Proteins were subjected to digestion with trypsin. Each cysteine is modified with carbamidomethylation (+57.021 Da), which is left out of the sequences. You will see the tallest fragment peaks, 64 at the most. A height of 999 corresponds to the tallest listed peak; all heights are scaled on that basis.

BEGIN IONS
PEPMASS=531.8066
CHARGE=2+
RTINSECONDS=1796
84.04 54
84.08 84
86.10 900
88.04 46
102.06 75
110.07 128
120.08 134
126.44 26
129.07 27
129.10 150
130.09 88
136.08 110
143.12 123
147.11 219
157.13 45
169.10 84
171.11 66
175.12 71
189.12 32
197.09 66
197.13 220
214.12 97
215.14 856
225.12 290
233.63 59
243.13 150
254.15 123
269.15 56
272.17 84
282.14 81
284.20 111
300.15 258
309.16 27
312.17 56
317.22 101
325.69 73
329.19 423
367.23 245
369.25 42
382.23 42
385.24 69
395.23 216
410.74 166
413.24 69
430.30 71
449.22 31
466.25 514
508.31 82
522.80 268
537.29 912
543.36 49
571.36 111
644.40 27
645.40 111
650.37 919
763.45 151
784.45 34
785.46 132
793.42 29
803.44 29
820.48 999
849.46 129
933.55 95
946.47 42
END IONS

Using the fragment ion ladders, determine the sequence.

The 2+ precursor at m/z 531.8066 corresponds to a neutral mass of 1061.599 Da.

The y ladder begins at 19.018 (water plus a proton) and is read from the C-terminus:
y1 175.12: +156.10 = R
y2 272.17: +97.05 = P
y3 329.19: +57.02 = G
y4 466.25: +137.06 = H
y5 537.29: +71.04 = A
y6 650.37: +113.08 = L/I
y7 763.45: +113.08 = L/I
y8 820.48: +57.03 = G
y9 933.55: +113.07 = L/I
Step from the last y ion to MH+: 129.06 = E

Reading from the N-terminal end, the b series starts at a proton (1.007):
b2 243.13: +242.12 = a gap consistent with E + L/I, or K + N
b3 300.15: +57.02 = G
b4 413.24: +113.09 = L/I

Spectrum assigned to ELGLLAHGPR (calc. 1061.598 Da). Caveat: nothing in these steps tells L from I.

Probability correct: 99%
Marked peaks: imm(E-H2O) at 84.04 | imm(L/I) at 86.10 | a1 at 102.06 | imm(H) at 110.07 | LG-CO internal at 143.12 | LG internal at 171.11 | y1 at 175.12 | a2 at 215.14 | b2-H2O at 225.12 | b2 at 243.13 | y5^2 at 269.15 | y2 at 272.17 | b3-H2O at 282.14 | LGL internal at 284.20 | b3 at 300.15 | y3-NH3 at 312.17 | y6^2 at 325.69 | y3 at 329.19 | y7^2 at 382.23 | a4 at 385.24 | b4-H2O at 395.23 | y8^2 at 410.74 | b4 at 413.24 | y4-NH3 at 449.22 | y4 at 466.25 | b5-H2O at 508.31 | p-H2O^2 at 522.80 | y5 at 537.29 | y6 at 650.37 | y7 at 763.45 | y8-NH3 at 803.44 | y8 at 820.48 | y9 at 933.55